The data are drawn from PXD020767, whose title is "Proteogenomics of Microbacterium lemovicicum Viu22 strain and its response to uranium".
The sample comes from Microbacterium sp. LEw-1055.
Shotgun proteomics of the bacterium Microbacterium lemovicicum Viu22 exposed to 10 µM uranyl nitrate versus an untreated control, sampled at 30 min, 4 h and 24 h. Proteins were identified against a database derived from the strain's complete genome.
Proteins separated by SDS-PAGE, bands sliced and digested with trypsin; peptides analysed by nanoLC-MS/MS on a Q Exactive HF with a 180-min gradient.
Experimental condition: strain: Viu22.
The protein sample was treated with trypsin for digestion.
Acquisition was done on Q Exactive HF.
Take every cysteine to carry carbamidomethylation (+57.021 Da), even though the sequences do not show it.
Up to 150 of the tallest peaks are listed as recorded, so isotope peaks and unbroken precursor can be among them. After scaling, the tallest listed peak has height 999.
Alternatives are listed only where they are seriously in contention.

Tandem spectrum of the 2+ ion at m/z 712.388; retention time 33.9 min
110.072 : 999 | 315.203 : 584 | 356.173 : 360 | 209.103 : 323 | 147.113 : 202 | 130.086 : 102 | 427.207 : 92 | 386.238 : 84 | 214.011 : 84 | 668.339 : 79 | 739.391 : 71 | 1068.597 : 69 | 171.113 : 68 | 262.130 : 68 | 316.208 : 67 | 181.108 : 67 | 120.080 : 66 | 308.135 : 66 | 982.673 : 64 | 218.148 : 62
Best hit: FAHAAAVAVAEAPAK - very high, 99%
Mods: none | Chemical formula: C65H102N18O18 | Calculated mass: 1422.7619 Da | Explained intensity: 92% | Bonds covered: 8 of 14 | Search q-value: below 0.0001 | Residues whose order the peaks leave open: F1-H3, A5-V7, V9-E11
Annotation:
110.072 Imm-H
120.080 Imm-F
130.086 y1-NH3
147.113 y1
171.113 AV internal
181.108 AH-CO internal
209.103 AH internal
218.148 y2
315.203 y3
316.208 y3 M+1
356.173 b3
386.238 y4
427.207 b4
668.339 b7
739.391 b8
1068.597 y12